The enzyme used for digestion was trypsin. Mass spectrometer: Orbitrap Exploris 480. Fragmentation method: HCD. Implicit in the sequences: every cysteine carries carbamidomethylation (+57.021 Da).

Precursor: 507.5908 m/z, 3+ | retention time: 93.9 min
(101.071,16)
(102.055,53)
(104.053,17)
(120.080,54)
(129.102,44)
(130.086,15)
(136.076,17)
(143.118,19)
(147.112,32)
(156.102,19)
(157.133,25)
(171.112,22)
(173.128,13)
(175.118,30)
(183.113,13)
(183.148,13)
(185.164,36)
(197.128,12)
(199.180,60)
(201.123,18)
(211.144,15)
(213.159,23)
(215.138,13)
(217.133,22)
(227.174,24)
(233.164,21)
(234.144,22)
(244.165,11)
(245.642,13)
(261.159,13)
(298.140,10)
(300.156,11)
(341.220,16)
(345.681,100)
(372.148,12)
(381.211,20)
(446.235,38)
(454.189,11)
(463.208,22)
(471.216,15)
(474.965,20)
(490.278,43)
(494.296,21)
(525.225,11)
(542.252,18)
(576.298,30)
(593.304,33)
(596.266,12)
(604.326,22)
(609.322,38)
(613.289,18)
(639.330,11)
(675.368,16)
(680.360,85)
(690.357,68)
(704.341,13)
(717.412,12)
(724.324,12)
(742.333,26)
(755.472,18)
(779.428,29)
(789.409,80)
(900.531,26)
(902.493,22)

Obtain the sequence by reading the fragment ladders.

Precursor m/z 507.5908 at 3+ works out to 1519.751 Da neutral mass.

y fragments, read from the C-terminus, starting with one water and one proton (19.018):
y1 147.112: +128.094 = K
y2 234.144: +87.032 = S
y3 381.211: +147.067 = F
y4 494.296: +113.085 = L/I
y5 609.322: +115.026 = D
y6 680.360: +71.038 = A
y7 779.428: +99.068 = V
From the final y ion to the full peptide (MH+): 741.33 = a stretch of undetermined residues

b ladder, read from the N-terminal end, beginning with a proton (1.007):
b? 372.148: +371.141 = a stretch of undetermined residues
b? 471.216: +99.068 = V
b? 542.252: +71.036 = A
b? 613.289: +71.037 = A
b? 742.333: +129.044 = E

Partial sequence: <371.141>VAAEVADLFSK. Each L may be isoleucine.

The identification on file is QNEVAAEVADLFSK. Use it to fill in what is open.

371.141 = QNE (calculated 371.144)
Peptide mass: 1519.752 Da (calculated).

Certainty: 99%
Fragment assignments: 147.11 is y(1); 234.14 is y(2); 381.21 is y(3); 494.30 is y(4); 609.32 is y(5); 680.36 is y(6); 779.43 is y(7); 372.15 is b(3); 471.22 is b(4); 542.25 is b(5); 613.29 is b(6); 742.33 is b(7); 129.10 is y(1)-H2O; 130.09 is y(1)-NH3; 454.19 is b(4)-NH3; 525.23 is b(5)-NH3; 596.27 is b(6)-NH3; 724.32 is b(7)-H2O; 101.07 is a(1); 300.16 is internal EVA; 102.06 is immonium E; 120.08 is immonium F
Looks chimeric with: IINVLGSDGK [z=2] - 227.17 is b(2); 341.22 is b(3); 576.30 is y(6); 675.37 is y(7); 789.41 is y(8); 902.49 is y(9)